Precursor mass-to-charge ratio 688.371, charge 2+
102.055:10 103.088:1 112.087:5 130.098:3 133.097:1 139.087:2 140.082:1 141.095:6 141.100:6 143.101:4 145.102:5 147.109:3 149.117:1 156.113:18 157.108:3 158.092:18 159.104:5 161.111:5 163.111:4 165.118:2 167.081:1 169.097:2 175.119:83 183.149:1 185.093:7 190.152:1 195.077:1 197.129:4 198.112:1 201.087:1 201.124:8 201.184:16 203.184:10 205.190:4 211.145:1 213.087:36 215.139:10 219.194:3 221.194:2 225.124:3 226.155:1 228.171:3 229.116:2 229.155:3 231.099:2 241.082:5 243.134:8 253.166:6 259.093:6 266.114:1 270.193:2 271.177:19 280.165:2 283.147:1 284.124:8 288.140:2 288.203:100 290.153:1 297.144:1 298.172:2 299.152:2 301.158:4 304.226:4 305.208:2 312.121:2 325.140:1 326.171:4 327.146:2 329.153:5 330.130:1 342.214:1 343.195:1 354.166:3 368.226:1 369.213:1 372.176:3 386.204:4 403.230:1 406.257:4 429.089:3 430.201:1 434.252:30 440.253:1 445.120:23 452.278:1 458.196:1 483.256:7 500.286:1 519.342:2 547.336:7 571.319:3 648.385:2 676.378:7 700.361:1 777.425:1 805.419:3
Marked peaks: 175.119 y1, 288.203 y2, 403.230 y3, 500.286 y4, 571.319 y5, 700.361 y6, 434.252 b1, 547.336 b2, 676.378 b3, 805.419 b4, 157.108 y1-H2O, 158.092 y1-NH3, 270.193 y2-H2O, 271.177 y2-NH3, 386.204 y3-NH3, 483.256 y4-NH3, 406.257 a1, 519.342 a2, 648.385 a3, 777.425 a4, 141.100 int(AP-CO), 169.097 int(AP), 185.093 int(PD-CO), 201.087 int(EA), 201.124 int(DI-CO), 213.087 int(PD), 215.139 int(LE-CO), 225.124 int(LE-H2O), 229.116 int(DI), 231.099 int(EE-CO), 241.082 int(EE-H2O), 243.134 int(LE), 259.093 int(EE), 284.124 int(APD), 312.121 int(EEA-H2O), 326.171 int(PDI), 330.130 int(EEA), 354.166 int(LEE-H2O), 372.176 int(LEE), 102.055 immonium E, 112.087 immonium R-NH3, 305.208 whole tag
Best hit: (+304.21)-ELEEAPDIR (0.99)
Modified residues: an iTRAQ 8-plex tag on the N-terminus; Calculated mass: 1374.7298 Da; Matched intensity: 70%; Backbone bonds with an ion: 8 of 8; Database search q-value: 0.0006; Protein: RNA polymerase II subunit A C-terminal domain phosphatase (Ctdp1, A0A0G2K0J7); Protein positions: 675-683; Neutral mass: 1374.727 Da; Order not fixed by the main ion series: none

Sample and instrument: Biological source: Rattus rattus. The protease here was trypsin. Peptides were fragmented with HCD and the spectra were recorded on LTQ Orbitrap Velos.